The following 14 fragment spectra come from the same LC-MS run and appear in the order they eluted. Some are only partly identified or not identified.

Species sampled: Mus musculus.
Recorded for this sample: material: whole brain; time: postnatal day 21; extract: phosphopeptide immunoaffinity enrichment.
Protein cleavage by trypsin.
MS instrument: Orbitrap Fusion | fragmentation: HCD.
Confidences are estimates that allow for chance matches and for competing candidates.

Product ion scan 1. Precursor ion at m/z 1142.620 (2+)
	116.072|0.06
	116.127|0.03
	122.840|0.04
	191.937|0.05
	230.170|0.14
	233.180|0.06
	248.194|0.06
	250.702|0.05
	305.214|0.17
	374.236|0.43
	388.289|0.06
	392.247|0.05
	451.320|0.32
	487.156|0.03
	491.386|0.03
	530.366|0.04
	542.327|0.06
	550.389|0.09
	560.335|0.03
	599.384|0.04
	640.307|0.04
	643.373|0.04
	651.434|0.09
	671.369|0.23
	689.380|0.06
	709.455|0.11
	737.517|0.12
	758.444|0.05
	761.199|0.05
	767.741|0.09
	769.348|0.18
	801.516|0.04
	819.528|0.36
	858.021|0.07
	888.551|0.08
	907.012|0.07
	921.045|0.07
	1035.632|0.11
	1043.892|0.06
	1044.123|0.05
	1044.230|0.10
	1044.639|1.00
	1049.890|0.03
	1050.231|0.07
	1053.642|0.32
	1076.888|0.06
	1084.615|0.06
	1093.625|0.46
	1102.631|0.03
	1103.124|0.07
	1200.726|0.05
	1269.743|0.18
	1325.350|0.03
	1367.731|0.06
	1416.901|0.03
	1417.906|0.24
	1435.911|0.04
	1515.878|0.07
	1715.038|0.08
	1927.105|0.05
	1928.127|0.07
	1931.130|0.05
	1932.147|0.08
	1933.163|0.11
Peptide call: [TMTpro]-S[Phospho]PAEPK[TMTpro]S[Phospho]PATVK[TMTpro] 99%
Formula: C77[13C]21H167N17[15N]6O33P2 | Monoisotopic mass: 2283.2099 Da | Share of listed intensity explained: 41% | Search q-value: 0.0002
Ions assigned: 451.320 y1, 550.389 y2, 651.434 y3, 819.528 y5, 1515.878 y8, 758.444 y8^2, 907.012 y11^2, 640.307 b3, 769.348 b4, 801.516 y5-18, 888.551 y6-98, 1417.906 y8-98, 709.455 y8-98^2, 1715.038 y11-98, 858.021 y11-98^2, 542.327 b3-98, 671.369 b4-98, 1200.726 b6-98, 1367.731 b7-98, 1093.625 precursor-98^2, 305.214 tag ion

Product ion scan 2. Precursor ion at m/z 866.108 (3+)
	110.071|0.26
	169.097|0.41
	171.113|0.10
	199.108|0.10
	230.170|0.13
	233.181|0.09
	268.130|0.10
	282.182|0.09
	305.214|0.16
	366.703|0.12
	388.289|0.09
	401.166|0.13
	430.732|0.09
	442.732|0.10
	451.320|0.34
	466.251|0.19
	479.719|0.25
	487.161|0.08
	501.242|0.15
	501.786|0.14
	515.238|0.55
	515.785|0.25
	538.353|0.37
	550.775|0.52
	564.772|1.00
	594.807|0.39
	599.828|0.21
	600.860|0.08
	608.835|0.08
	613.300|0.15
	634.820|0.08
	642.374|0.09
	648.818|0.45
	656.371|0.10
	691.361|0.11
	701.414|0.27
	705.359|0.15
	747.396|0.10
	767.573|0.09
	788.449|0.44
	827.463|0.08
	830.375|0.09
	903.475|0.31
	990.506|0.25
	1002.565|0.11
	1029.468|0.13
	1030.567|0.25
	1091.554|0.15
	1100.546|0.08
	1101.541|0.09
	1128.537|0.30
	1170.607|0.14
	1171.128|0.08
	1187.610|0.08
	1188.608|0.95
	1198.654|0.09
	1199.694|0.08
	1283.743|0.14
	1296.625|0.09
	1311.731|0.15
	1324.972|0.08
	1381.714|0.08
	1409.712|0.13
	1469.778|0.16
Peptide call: [TMTpro]-RSS[Phospho]DQAVPAIPTSNSYSK[TMTpro] 45%; [TMTpro]-RS[Phospho]SDQAVPAIPTSNSYSK[TMTpro] 40%
Ions assigned, assuming the first: 451.320 y1, 538.353 y2, 701.414 y3, 788.449 y4, 830.375 b4, 479.719 b5^2, 1029.468 b6, 515.238 b6^2, 1128.537 b7, 564.772 b7^2, 613.300 b8^2, 1296.625 b9, 648.818 b9^2, 1409.712 b10, 705.359 b10^2, 1170.607 y8-17, 366.703 b4-98^2, 430.732 b5-98^2, 466.251 b6-98^2, 1030.567 b7-98, 515.785 b7-98^2, 1198.654 b9-98, 599.828 b9-98^2, 1311.731 b10-98, 656.371 b10-98^2, 1100.546 a7, 1381.714 a10, 169.097 internal PA, 171.113 internal AV, 199.108 internal PT, 282.182 internal PAI, 305.214 tag ion, 1101.541 a7 isotope

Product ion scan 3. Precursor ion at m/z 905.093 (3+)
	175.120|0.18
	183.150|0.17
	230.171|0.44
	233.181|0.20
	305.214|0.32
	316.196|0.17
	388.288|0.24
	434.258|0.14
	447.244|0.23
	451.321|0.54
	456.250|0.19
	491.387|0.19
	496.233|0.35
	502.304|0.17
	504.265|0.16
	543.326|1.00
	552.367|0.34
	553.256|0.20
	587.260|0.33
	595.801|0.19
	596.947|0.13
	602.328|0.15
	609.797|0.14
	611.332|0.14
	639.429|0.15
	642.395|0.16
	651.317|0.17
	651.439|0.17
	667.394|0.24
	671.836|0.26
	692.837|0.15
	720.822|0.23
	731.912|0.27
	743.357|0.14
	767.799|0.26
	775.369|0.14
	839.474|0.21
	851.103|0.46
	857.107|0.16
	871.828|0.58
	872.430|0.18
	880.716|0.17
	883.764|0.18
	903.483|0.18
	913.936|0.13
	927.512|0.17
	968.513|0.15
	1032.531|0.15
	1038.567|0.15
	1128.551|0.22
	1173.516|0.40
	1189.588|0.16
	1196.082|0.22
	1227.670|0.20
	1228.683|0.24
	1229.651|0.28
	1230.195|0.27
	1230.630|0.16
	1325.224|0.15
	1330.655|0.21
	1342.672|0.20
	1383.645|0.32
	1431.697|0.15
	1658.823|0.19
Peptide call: [TMTpro]-TRS[Phospho]FDNLTTTC[Carbamidomethyl]ENM[Oxidation]VPLASR 70%; [TMTpro]-T[Phospho]RSFDNLTTTC[Carbamidomethyl]ENM[Oxidation]VPLASR 25%
Ions assigned, assuming the first: 175.120 y1, 543.326 y5, 642.395 y6, 496.233 b5^2, 553.256 b6^2, 609.797 b7^2, 839.474 y8-64, 968.513 y9-64, 1128.551 y10-64, 1431.697 y13-64, 1658.823 y15-64, 316.196 b3-98^2, 447.244 b5-98^2, 504.265 b6-98^2, 611.332 b8-98^2, 651.317 b8-18^2, 913.936 b13-98^2, 872.430 precursor-98^3, 883.764 precursor-64^3, 305.214 tag ion

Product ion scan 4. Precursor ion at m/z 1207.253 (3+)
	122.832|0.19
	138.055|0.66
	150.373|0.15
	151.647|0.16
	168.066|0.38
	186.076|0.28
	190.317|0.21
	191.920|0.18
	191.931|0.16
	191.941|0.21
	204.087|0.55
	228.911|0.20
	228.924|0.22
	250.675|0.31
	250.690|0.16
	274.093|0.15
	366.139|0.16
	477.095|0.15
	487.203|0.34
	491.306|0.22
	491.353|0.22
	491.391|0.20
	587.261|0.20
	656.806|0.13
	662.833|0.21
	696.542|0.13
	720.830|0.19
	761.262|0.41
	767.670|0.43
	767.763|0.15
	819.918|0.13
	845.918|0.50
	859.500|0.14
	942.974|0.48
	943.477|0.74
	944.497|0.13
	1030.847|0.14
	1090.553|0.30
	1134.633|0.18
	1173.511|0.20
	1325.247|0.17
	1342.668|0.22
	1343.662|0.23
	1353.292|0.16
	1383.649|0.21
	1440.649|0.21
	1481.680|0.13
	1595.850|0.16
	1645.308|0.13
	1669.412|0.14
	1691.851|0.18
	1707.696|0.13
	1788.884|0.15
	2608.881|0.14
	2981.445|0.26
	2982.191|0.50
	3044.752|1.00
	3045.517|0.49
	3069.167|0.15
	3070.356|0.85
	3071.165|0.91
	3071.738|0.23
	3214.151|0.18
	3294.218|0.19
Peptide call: [TMTpro]-RTS[Phospho]LDSGHSDPPTPPPPLPLPGDEGGSPASGSR 25%; [TMTpro]-RT[Phospho]SLDSGHSDPPTPPPPLPLPGDEGGSPASGSR 25%; [TMTpro]-RTSLDS[Phospho]GHSDPPTPPPPLPLPGDEGGSPASGSR 5%; anything else 45%
Ions assigned, assuming the first: 1173.511 y13, 587.261 y13^2, 1383.649 y15, 845.918 y18^2, 942.974 y20^2, 1090.553 y23^2, 1440.649 b10, 720.830 b10^2, 859.500 b5-98, 1342.668 b10-98, 3045.517 b28-98, 943.477 y20^2 isotope, 1343.662 b10-98 isotope

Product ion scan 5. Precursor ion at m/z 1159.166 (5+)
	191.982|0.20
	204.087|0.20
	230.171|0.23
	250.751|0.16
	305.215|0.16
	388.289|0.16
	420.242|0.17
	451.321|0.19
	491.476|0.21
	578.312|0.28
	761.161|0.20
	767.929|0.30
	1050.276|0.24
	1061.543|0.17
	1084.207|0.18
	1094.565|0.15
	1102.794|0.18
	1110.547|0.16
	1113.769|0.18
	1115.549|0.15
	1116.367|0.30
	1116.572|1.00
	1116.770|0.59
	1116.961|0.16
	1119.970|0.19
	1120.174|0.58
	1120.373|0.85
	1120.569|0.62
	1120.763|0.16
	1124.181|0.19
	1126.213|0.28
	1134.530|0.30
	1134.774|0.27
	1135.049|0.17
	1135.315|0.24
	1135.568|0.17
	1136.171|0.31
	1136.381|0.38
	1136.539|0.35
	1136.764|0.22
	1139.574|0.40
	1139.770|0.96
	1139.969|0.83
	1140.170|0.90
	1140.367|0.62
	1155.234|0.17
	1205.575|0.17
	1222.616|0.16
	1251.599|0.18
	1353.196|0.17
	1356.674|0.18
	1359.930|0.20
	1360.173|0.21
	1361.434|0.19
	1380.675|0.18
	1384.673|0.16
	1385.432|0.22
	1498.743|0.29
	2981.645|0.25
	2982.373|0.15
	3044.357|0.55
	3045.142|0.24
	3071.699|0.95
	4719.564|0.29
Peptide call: [TMTpro]-DSAPELNVS[Phospho]S[Phospho]SETEEDK[TMTpro]EEAK[TMTpro]PDGEK[TMTpro]DPDFNQSNGSTK[TMTpro] 15%; [TMTpro]-DSAPELNVS[Phospho]SS[Phospho]ETEEDK[TMTpro]EEAK[TMTpro]PDGEK[TMTpro]DPDFNQSNGSTK[TMTpro] 15%; [TMTpro]-DSAPELNVSS[Phospho]S[Phospho]ETEEDK[TMTpro]EEAK[TMTpro]PDGEK[TMTpro]DPDFNQSNGSTK[TMTpro] 10%; [TMTpro]-DSAPELNVS[Phospho]SSET[Phospho]EEDK[TMTpro]EEAK[TMTpro]PDGEK[TMTpro]DPDFNQSNGSTK[TMTpro] 5%; anything else 55%
Ions assigned, assuming the first: 451.321 y1, 1498.743 y11, 1116.572 y15^2, 1222.616 y17^2, 420.242 b1, 578.312 b3, 1384.673 y10-17, 1139.574 precursor-98^5, 305.215 tag ion, 1139.770 precursor-98^5 isotope, 1139.969 precursor-98^5 2nd isotope, 1140.170 precursor-98^5 3rd isotope

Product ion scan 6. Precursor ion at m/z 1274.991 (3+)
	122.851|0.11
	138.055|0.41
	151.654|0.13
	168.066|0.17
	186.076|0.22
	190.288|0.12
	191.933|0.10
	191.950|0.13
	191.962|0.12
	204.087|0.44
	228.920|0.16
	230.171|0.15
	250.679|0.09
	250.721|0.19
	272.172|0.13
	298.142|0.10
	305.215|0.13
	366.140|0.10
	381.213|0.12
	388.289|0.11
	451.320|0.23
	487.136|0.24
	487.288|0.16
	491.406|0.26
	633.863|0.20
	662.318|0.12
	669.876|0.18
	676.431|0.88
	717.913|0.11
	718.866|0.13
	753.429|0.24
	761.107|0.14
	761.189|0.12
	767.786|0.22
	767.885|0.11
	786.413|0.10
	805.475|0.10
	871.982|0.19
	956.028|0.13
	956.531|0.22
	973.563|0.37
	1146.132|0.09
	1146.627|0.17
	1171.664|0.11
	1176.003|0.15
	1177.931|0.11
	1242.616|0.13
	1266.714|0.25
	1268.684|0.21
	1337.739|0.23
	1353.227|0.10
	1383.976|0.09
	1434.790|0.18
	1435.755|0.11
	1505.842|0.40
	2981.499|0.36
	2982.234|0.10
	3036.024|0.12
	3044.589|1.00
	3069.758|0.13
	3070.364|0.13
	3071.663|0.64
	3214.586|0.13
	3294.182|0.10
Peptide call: [TMTpro]-AAEEK[TMTpro]EPAAPAS[Phospho]PAPSPVPSPT[Phospho]PAQPQK[TMTpro] 40%; [TMTpro]-AAEEK[TMTpro]EPAAPAS[Phospho]PAPSPVPS[Phospho]PTPAQPQK[TMTpro] 35%; [TMTpro]-AAEEK[TMTpro]EPAAPAS[Phospho]PAPS[Phospho]PVPSPTPAQPQK[TMTpro] 10%
Ions assigned, assuming the first: 451.320 y1, 676.431 y3, 1266.714 b6, 633.863 b6^2, 1434.790 b8, 717.913 b8^2, 1505.842 b9, 753.429 b9^2, 871.982 b12-98^2, 956.028 b14-98^2, 1146.132 b18-98^2, 298.142 internal EPA, 381.213 internal PSPV, 305.215 tag ion, 956.531 b14-98^2 isotope, 1146.627 b18-98^2 isotope

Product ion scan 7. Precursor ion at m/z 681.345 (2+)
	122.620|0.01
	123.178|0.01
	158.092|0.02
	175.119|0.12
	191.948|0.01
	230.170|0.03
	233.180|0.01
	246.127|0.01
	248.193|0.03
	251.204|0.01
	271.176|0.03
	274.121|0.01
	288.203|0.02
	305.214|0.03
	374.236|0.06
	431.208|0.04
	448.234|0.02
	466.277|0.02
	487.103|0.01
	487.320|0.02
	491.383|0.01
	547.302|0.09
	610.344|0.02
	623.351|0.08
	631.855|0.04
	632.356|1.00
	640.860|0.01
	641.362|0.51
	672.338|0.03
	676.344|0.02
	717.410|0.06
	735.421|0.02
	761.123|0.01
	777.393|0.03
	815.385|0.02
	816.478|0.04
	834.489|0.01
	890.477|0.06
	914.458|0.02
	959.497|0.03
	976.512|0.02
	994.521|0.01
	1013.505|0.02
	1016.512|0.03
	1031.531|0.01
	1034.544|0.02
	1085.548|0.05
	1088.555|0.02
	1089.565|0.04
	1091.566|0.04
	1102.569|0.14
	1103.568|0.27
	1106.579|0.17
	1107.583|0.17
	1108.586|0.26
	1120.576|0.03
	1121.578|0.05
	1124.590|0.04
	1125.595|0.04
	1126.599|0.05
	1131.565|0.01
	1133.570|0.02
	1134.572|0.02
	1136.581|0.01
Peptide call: [TMTpro]-S[Phospho]LTEVC[Carbamidomethyl]LR 99%
Formula: C48[13C]7H98N13[15N]2O20PS | Monoisotopic mass: 1360.6746 Da | Share of listed intensity explained: 40% | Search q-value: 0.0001
Ions assigned: 175.119 y1, 288.203 y2, 448.234 y3, 547.302 y4, 676.344 y5, 777.393 y6, 890.477 y7, 815.385 b4, 914.458 b5, 158.092 y1-17, 271.176 y2-17, 431.208 y3-17, 487.320 b2-98, 717.410 b4-98, 816.478 b5-98, 976.512 b6-98, 632.356 precursor-98^2, 672.338 precursor-18^2, 305.214 tag ion

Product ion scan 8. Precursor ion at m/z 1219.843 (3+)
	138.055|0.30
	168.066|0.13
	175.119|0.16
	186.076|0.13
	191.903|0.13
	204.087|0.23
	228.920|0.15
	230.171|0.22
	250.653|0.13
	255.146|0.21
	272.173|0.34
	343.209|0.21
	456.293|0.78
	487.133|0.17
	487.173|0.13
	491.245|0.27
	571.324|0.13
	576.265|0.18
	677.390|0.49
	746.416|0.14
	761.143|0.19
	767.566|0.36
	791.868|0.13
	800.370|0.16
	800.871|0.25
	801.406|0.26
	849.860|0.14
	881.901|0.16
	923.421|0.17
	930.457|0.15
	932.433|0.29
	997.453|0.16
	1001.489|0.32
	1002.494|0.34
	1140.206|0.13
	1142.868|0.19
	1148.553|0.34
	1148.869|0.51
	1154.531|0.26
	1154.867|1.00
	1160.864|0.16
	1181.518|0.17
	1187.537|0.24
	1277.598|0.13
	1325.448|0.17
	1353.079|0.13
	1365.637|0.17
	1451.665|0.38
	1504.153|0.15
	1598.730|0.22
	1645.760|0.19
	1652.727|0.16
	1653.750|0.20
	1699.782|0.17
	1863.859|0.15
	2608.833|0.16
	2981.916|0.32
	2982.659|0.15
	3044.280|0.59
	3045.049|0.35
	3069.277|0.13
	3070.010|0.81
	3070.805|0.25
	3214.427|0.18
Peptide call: [TMTpro]-RTDS[Phospho]THS[Phospho]SNESEYTFSSEFAETEDIAPR 45%; [TMTpro]-RTDS[Phospho]T[Phospho]HSSNESEYTFSSEFAETEDIAPR 20%; [TMTpro]-RTDST[Phospho]HS[Phospho]SNESEYTFSSEFAETEDIAPR 15%; anything else 20%
Ions assigned, assuming the first: 175.119 y1, 272.173 y2, 343.209 y3, 456.293 y4, 571.324 y5, 801.406 y7, 930.457 y8, 1001.489 y9, 1148.553 y10, 1277.598 y11, 1451.665 y13, 1598.730 y14, 1699.782 y15, 677.390 b3, 255.146 y2-17, 923.421 y16-17^2, 746.416 b4-98, 576.265 b7-98^2, 1002.494 y9 isotope

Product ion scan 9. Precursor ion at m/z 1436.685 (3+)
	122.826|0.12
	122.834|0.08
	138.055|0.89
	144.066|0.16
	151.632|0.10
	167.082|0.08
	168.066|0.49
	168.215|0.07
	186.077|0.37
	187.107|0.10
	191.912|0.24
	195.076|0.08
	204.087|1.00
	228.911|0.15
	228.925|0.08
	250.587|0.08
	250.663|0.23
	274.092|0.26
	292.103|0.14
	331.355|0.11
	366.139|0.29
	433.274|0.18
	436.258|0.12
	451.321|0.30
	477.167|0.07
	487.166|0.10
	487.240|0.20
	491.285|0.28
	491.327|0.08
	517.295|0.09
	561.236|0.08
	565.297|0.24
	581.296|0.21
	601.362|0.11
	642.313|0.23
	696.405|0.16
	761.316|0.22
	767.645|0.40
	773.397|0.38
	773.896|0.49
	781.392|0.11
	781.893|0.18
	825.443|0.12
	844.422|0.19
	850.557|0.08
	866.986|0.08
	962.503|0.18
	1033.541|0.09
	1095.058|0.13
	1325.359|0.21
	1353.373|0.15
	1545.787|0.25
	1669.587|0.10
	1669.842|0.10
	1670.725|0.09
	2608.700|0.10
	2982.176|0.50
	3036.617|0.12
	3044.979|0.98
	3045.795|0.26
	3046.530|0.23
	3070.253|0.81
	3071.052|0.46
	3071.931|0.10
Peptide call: [TMTpro]-M[Oxidation]EPPS[Phospho]PTQEGGPSQNALPSTQLDPGGGLMAHEGGMK[TMTpro] 80%; anything else 20%
Ions assigned: 451.321 y1, 696.405 y4, 825.443 y5, 962.503 y6, 1033.541 y7, 1545.787 y13, 773.397 y13^2, 581.296 b2, 517.295 b2-64, 844.422 b5-98, 773.896 y13^2 isotope

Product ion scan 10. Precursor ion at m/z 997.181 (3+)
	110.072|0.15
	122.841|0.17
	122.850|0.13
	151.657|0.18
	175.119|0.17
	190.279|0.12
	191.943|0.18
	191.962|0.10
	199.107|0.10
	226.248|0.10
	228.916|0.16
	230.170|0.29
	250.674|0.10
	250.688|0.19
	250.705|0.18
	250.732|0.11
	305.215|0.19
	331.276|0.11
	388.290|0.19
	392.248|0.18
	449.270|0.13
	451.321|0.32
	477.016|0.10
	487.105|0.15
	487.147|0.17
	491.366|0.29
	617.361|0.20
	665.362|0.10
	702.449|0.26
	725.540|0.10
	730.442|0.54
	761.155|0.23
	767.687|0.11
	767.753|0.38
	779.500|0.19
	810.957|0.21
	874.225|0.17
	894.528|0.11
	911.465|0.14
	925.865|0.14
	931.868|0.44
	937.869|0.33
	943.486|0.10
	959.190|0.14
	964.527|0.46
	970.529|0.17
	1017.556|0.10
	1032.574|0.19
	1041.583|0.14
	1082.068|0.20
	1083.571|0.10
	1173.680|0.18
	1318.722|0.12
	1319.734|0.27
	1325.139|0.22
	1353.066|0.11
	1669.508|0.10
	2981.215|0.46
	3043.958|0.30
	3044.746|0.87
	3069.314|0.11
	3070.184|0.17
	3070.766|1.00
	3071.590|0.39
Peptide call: [TMTpro]-SGPALPPEGTLARS[Phospho]PS[Phospho]IDSIQK[TMTpro] 85%; [TMTpro]-SGPALPPEGT[Phospho]LARSPS[Phospho]IDSIQK[TMTpro] 5%
Formula: C112[13C]14H213N29[15N]4O45P2 | Monoisotopic mass: 2988.5220 Da | Share of listed intensity explained: 21%
Ions assigned, assuming the first: 451.321 y1, 779.500 y4, 894.528 y5, 392.248 b1, 449.270 b2, 617.361 b4, 730.442 b5, 1173.680 y8-98, 810.957 b14-98^2, 702.449 a5, 964.527 precursor-98^3, 305.215 tag ion

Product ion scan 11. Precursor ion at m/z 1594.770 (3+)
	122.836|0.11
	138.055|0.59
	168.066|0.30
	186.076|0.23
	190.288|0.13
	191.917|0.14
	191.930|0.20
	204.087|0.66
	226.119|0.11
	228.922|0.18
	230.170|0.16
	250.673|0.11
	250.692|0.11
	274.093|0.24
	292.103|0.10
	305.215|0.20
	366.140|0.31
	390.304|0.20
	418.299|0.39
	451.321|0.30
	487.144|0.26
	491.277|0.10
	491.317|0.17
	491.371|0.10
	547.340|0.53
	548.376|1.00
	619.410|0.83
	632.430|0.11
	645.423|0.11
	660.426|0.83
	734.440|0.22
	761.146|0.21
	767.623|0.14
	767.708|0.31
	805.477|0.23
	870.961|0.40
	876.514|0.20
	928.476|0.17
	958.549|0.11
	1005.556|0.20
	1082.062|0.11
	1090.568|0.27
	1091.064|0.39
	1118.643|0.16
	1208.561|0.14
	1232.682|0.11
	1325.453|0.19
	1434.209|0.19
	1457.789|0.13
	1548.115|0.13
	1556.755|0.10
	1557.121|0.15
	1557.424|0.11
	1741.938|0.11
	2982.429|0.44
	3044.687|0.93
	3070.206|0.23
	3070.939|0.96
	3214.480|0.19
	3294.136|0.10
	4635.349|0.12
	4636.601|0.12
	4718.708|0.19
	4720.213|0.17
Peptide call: [TMTpro]-IELPNSTS[Phospho]TEVEMTPSSEASEPVQNGNLSHNIEAADAPK[TMTpro] 35%; [TMTpro]-IELPNST[Phospho]STEVEMTPSSEASEPVQNGNLSHNIEAADAPK[TMTpro] 25%; [TMTpro]-IELPNSTST[Phospho]EVEMTPSSEASEPVQNGNLSHNIEAADAPK[TMTpro] 10%; anything else 30%
Ions assigned, assuming the first: 451.321 y1, 548.376 y2, 619.410 y3, 734.440 y4, 805.477 y5, 876.514 y6, 1005.556 y7, 1118.643 y8, 1232.682 y9, 870.961 y14^2, 418.299 b1, 547.340 b2, 660.426 b3, 958.549 b6, 1457.789 b11-98, 390.304 a1, 632.430 a3, 305.215 tag ion

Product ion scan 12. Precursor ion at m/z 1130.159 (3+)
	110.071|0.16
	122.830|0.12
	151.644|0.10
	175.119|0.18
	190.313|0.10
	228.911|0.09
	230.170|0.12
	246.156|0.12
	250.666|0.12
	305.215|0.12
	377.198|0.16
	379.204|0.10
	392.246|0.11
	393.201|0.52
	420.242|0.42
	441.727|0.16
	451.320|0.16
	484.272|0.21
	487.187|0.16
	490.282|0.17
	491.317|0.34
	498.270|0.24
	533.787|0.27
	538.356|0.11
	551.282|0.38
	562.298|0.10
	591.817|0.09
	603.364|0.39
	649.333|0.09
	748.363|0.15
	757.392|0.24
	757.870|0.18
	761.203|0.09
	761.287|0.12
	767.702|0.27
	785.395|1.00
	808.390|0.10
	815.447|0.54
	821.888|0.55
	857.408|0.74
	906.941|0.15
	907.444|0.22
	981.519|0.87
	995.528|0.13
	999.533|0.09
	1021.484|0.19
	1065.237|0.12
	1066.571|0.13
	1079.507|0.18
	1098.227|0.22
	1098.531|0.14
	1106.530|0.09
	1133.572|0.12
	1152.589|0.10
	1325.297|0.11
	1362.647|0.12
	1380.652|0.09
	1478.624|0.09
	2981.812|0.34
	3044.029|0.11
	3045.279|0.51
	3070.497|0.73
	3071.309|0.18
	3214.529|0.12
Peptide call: [TMTpro]-DMPHPLAGSSSEEAVGGDST[Phospho]PS[Phospho]PDLLMAR 70%; [TMTpro]-DMPHPLAGSSSEEAVGGDS[Phospho]TPS[Phospho]PDLLMAR 25%
Ions assigned, assuming the first: 175.119 y1, 246.156 y2, 377.198 y3, 490.282 y4, 603.364 y5, 815.447 y7, 1079.507 y9, 420.242 b1, 551.282 b2, 785.395 b4, 393.201 b4^2, 441.727 b5^2, 995.528 b6, 498.270 b6^2, 1066.571 b7, 533.787 b7^2, 562.298 b8^2, 649.333 b10^2, 821.888 b13^2, 857.408 b14^2, 906.941 b15^2, 1021.484 b18^2, 981.519 y9-98, 1478.624 y14-98, 748.363 b12-18^2, 392.246 a1, 110.071 immonium H, 305.215 tag ion, 907.444 b15^2 isotope

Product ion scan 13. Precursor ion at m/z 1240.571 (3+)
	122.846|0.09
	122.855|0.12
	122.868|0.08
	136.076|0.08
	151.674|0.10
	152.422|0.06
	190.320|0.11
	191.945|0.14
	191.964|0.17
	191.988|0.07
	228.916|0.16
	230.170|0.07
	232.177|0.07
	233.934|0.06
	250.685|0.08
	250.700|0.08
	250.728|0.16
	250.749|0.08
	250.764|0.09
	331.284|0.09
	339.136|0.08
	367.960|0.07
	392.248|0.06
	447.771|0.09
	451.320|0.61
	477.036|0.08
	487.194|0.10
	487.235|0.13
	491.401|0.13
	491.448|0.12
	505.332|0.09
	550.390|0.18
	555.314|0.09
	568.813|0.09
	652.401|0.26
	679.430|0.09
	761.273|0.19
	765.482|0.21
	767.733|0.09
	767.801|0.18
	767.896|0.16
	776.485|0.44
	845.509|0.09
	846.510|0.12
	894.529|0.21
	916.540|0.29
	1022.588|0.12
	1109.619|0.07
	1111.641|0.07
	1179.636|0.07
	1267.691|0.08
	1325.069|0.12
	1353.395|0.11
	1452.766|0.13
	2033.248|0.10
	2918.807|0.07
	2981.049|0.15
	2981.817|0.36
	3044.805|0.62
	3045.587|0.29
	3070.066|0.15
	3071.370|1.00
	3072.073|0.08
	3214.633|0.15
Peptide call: [TMTpro]-SLFLEQSSAGQYTNS[Phospho]DEEDGYAS[Phospho]PEVK[TMTpro] 35%; [TMTpro]-SLFLEQSSAGQYTNSDEEDGY[Phospho]AS[Phospho]PEVK[TMTpro] 20%; [TMTpro]-SLFLEQSSAGQYT[Phospho]NSDEEDGYAS[Phospho]PEVK[TMTpro] 15%; [TMTpro]-SLFLEQSSAGQY[Phospho]TNSDEEDGYAS[Phospho]PEVK[TMTpro] 15%
Ions assigned, assuming the first: 451.320 y1, 550.390 y2, 679.430 y3, 776.485 y4, 392.248 b1, 505.332 b2, 652.401 b3, 765.482 b4, 894.529 b5, 1022.588 b6, 1109.619 b7, 1267.691 b9, 1452.766 b11, 845.509 y5-98, 916.540 y6-98, 568.813 y8-98^2, 136.076 immonium Y

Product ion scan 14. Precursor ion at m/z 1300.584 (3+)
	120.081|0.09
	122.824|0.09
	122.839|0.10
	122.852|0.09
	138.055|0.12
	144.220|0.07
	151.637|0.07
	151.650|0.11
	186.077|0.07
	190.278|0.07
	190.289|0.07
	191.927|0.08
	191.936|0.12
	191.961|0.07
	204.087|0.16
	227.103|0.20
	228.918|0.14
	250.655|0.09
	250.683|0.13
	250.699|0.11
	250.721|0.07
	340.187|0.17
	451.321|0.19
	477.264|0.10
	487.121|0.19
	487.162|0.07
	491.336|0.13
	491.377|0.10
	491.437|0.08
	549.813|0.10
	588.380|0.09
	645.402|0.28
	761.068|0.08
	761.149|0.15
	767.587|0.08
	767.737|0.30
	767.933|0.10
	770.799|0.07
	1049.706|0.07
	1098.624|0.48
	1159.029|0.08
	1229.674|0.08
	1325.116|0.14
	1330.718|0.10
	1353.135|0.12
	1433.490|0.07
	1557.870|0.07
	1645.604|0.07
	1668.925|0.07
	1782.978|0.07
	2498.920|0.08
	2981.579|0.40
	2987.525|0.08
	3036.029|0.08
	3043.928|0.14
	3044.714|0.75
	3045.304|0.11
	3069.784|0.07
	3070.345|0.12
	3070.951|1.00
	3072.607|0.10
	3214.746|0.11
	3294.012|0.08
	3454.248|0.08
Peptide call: [TMTpro]-GDM[Oxidation]S[Phospho]DEDDENEFFDAPEIITMPENLGHK[TMTpro] 90%
Formula: C151[13C]14H250N35[15N]4O63PS2 | Monoisotopic mass: 3898.7088 Da | Share of listed intensity explained: 18% | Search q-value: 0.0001
Ions assigned: 451.321 y1, 588.380 y2, 645.402 y3, 1098.624 y7, 549.813 y7^2, 1229.674 y8, 1330.718 y9, 1782.978 y13, 477.264 b2, 120.081 immonium F